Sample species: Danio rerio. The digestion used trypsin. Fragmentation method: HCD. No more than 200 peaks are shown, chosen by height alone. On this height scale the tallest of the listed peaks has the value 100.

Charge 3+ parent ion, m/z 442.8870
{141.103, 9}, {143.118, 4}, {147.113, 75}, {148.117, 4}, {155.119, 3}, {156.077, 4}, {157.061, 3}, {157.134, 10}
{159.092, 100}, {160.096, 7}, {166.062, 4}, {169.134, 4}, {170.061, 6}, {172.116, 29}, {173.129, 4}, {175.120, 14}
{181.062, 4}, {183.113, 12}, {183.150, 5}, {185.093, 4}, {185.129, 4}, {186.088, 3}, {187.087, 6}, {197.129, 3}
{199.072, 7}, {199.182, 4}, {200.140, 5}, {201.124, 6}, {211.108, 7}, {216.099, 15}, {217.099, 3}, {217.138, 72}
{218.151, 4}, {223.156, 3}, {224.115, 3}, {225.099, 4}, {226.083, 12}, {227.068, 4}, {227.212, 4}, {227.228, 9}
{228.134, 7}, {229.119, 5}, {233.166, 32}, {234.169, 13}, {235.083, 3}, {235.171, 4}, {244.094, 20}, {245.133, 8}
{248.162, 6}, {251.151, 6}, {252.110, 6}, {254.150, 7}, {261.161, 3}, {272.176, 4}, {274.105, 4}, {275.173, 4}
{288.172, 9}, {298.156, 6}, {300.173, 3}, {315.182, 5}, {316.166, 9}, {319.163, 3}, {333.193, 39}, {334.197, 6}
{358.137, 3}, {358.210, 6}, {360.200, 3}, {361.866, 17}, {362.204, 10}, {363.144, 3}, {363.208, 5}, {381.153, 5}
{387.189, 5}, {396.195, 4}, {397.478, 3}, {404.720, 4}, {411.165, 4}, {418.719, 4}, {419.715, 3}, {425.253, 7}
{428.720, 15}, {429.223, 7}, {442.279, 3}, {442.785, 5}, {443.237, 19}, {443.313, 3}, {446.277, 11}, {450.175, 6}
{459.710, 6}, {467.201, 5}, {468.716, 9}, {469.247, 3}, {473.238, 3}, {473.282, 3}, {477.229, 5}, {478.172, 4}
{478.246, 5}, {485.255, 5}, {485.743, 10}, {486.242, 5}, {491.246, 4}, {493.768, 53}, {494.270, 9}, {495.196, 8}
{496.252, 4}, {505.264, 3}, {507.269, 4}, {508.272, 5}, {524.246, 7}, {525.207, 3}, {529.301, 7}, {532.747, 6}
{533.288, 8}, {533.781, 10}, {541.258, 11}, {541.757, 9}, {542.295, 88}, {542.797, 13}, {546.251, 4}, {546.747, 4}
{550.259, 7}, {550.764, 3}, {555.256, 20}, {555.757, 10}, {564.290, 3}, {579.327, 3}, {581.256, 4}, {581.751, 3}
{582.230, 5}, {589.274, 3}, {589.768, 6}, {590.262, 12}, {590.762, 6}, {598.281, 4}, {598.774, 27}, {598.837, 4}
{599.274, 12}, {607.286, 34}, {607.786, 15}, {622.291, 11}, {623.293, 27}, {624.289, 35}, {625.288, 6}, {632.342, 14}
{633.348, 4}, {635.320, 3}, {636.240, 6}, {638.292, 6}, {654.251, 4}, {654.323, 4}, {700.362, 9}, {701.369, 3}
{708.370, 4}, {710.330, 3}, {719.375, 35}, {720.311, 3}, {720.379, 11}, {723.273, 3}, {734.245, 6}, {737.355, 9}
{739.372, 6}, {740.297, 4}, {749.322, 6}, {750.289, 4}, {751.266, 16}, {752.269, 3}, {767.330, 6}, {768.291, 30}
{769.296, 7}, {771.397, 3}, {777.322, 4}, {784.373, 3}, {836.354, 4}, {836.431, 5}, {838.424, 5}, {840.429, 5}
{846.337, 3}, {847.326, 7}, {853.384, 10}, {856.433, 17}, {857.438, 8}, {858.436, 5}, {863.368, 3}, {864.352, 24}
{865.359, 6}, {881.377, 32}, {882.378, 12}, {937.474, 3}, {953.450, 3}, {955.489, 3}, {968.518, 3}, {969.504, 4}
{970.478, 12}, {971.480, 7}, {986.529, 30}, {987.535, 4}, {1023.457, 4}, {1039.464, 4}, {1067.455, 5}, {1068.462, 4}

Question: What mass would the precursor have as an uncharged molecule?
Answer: A neutral mass of 1325.639 Da follows from (m/z − 1.00728) × 3.

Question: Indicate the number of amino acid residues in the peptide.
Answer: Peptide length = 11 residues.

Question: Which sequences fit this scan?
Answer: INENHSGELWK [99%]

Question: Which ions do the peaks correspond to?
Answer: {"147.11": "y1", "148.12": "y1 13C", "159.09": "immonium W", "160.10": "immonium W 13C", "200.14": "a2", "211.11": "b2-NH3", "228.13": "b2", "274.11": "int. SGE", "315.18": "y2-H2O", "316.17": "y2-NH3", "333.19": "y2", "334.20": "y2 13C", "358.14": "int. NEN", "363.14": "int. ENH-H2O", "381.15": "int. ENH", "387.19": "int. SGEL", "411.17": "int. HSGE", "419.72": "y7-H2O^2+", "428.72": "y7^2+", "429.22": "y7^2+ 13C", "446.28": "y3", "477.23": "y8-NH3^2+", "485.74": "y8^2+", "486.24": "y8^2+ 13C", "495.20": "int. NENH", "541.26": "y9-H2O^2+", "541.76": "y9-H2O^2+ 13C", "550.26": "y9^2+", "550.76": "y9^2+ 13C", "598.28": "y10-H2O^2+", "598.77": "y10-NH3^2+", "599.27": "y10-NH3^2+ 13C", "607.29": "y10^2+", "607.79": "y10^2+ 13C", "632.34": "y5", "633.35": "y5 13C", "719.38": "y6", "720.38": "y6 13C", "838.42": "y7-H2O", "853.38": "a8", "856.43": "y7", "857.44": "y7 13C", "858.44": "y7 13C2", "863.37": "b8-H2O", "864.35": "b8-NH3", "865.36": "b8-NH3 13C", "881.38": "b8", "882.38": "b8 13C", "953.45": "y8-NH3", "970.48": "y8", "971.48": "y8 13C"}
Likely also present: FIMESGAK, 2+, precursor 441.72. Ions: y2 218.15, b2 261.16, y3 275.17, y4 362.20, y5 491.25, y6 622.29